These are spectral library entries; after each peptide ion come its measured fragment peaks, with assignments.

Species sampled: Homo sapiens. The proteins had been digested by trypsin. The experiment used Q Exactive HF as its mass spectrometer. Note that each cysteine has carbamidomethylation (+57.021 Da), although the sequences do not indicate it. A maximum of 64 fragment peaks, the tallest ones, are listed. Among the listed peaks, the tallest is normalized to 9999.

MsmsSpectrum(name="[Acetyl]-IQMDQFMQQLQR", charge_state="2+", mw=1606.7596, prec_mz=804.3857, mass_to_charge=[110.072, 120.081, 128.107, 129.066, 129.102, 130.086, 131.086, 136.076, 143.082, 147.113, 147.181, 155.118, 173.129, 175.119, 183.149, 187.071, 187.109, 187.145, 197.130, 200.103, 201.125, 215.139, 225.123, 238.155, 239.139, 242.150, 243.135, 244.093, 249.159, 256.166, 266.150, 284.121, 284.161, 303.177, 306.157, 375.132, 415.200, 416.261, 527.295, 530.229, 544.322, 547.254, 655.351, 658.291, 672.379, 740.378, 780.416, 786.391, 795.409, 870.467, 933.464, 950.488, 1061.519, 1078.547, 1176.554, 1178.593, 1193.573, 1307.580, 1308.601, 1324.614, 1418.620, 1435.652, 1436.638, 1452.676], h=[699, 1446, 9999, 408, 1728, 544, 356, 1698, 655, 931, 422, 2541, 3379, 2820, 541, 360, 488, 374, 490, 356, 753, 387, 1006, 871, 353, 545, 428, 528, 501, 1737, 2269, 348, 5478, 1573, 425, 865, 386, 1075, 373, 685, 1367, 435, 526, 673, 2264, 544, 997, 840, 514, 358, 382, 3452, 1955, 3423, 555, 366, 4685, 879, 472, 7655, 387, 1268, 710, 1036], assignment=["", "immonium F", "a1", "", "", "", "", "", "", "", "", "", "", "y1", "", "", "", "", "", "", "", "", "", "", "", "int QL", "", "int DQ", "", "a2", "b2-H2O", "", "b2", "y2", "", "int QMD", "b3", "y3", "y4-NH3", "b4", "y4", "", "y5-NH3", "b5", "y5", "", "", "y6-NH3", "", "", "y7-NH3", "y7", "y8-NH3", "y8", "y9-NH3", "", "y9", "y10-NH3", "", "y10", "", "y11-NH3", "", "y11"])
Chance of being right: 85%

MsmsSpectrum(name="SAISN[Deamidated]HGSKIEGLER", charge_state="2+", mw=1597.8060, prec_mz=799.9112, mass_to_charge=[110.071, 129.102, 131.082, 136.076, 147.113, 159.077, 175.119, 202.083, 217.083, 225.100, 226.155, 228.135, 244.166, 272.162, 315.166, 330.166, 331.125, 340.126, 341.221, 357.250, 399.187, 408.189, 409.174, 416.215, 426.198, 427.183, 443.249, 444.210, 474.271, 511.290, 512.271, 529.298, 539.281, 540.270, 554.302, 557.294, 563.306, 573.323, 583.286, 585.351, 586.359, 603.310, 611.281, 611.814, 612.309, 620.821, 655.335, 664.334, 711.873, 716.396, 720.882, 736.359, 781.901, 782.455, 783.433, 790.907, 844.488, 931.531, 988.546, 1125.594, 1240.623, 1284.727, 1309.674, 1327.656], h=[1329, 1710, 333, 479, 1263, 764, 1751, 616, 673, 455, 1567, 1443, 9999, 703, 842, 1738, 1055, 323, 362, 2441, 317, 471, 443, 711, 2676, 1298, 336, 6424, 1173, 404, 514, 2183, 1701, 774, 592, 2392, 5712, 1036, 595, 1106, 1359, 1399, 1014, 487, 605, 1331, 1230, 1979, 504, 1045, 599, 311, 500, 937, 639, 3631, 806, 1068, 4661, 1512, 1215, 359, 354, 2078], assignment=["immonium H", "", "a2", "", "", "b2", "y1", "", "", "", "", "", "a3", "b3", "", "", "", "int SN[Deamidated]H", "", "", "", "", "", "", "", "", "", "", "y4", "", "", "", "", "", "y10-H2O++", "", "y10++", "", "b12-NH3++", "", "", "y5", "b6", "y11-H2O++", "y11-NH3++", "y11++", "y12-H2O++", "y12++", "y13-H2O++", "y6", "y13++", "", "", "", "", "precursor-H2O++", "y7", "y8", "y9", "y10", "y11", "", "y12-H2O", "y12"])
Chance of being right: 99%

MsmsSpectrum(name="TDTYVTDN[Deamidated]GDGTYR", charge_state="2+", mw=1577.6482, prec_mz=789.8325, mass_to_charge=[110.071, 111.046, 112.087, 120.081, 128.108, 129.102, 136.076, 147.114, 158.093, 169.134, 171.077, 173.130, 175.119, 189.087, 197.128, 199.073, 199.181, 201.125, 217.082, 235.146, 237.123, 265.118, 300.120, 318.131, 322.189, 338.185, 362.137, 364.187, 435.189, 453.199, 463.182, 479.219, 481.195, 496.252, 577.272, 580.259, 611.282, 621.287, 668.301, 743.891, 757.387, 759.860, 766.311, 772.379, 781.876, 783.328, 784.041, 849.401, 882.413, 898.353, 901.448, 944.439, 959.473, 981.413, 982.402, 999.402, 1043.504, 1053.478, 1080.463, 1098.471, 1139.555, 1261.542, 1362.583, 1384.650], h=[1414, 511, 621, 392, 691, 1733, 2183, 803, 425, 575, 760, 592, 4033, 1101, 401, 375, 506, 669, 4353, 826, 2113, 1643, 3378, 3810, 835, 563, 548, 604, 1537, 720, 1640, 389, 859, 3387, 462, 378, 393, 444, 4949, 447, 456, 712, 500, 1023, 421, 4753, 428, 997, 507, 2792, 400, 518, 411, 678, 504, 9999, 409, 403, 446, 5225, 427, 1240, 683, 749], assignment=["", "", "immonium R-NH3", "", "", "", "immonium Y", "", "y1-NH3", "", "", "int VT-CO", "y1", "a2", "", "b2-H2O", "", "int VT", "b2", "", "int TY-CO", "int TY", "b3-H2O", "b3", "", "y2", "", "int TYV", "", "a4", "b4-H2O", "", "b4", "y4", "", "b5", "y5", "", "y6", "", "", "", "", "", "", "y7", "", "", "", "y8", "", "", "", "", "", "y9", "", "", "y10-H2O", "y10", "", "y11", "y12", ""])
Chance of being right: 99%